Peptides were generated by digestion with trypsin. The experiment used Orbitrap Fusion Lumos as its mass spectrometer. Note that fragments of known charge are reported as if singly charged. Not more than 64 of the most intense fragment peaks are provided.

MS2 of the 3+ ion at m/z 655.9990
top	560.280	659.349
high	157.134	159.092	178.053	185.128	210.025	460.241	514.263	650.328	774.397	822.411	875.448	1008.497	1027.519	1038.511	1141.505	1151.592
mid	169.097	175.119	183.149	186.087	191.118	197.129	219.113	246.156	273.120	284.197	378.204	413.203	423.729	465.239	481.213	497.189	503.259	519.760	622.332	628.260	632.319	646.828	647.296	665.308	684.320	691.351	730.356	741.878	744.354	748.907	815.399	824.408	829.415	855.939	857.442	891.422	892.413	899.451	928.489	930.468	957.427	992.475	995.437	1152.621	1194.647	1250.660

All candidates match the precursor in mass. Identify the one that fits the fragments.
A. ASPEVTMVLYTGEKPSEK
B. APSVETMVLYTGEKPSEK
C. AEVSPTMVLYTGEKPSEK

B, sequence APSVETMVLYTGEKPSEK.

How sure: near certain
Peak labels:
  169.10 b2
  378.20 internal-LYT
  413.20 internal-PSVE
  460.24 y4
  519.76 y9²⁺
  632.32 y17³⁺
  650.33 p-NH3³⁺
  691.35 y12²⁺
  741.88 y13²⁺
  774.40 y7
  815.40 b8
  855.94 y15²⁺
  857.44 y8-H2O
  875.45 y8
  899.45 y16²⁺
  928.49 b9
  1038.51 y9
  1151.59 y10
  1250.66 y11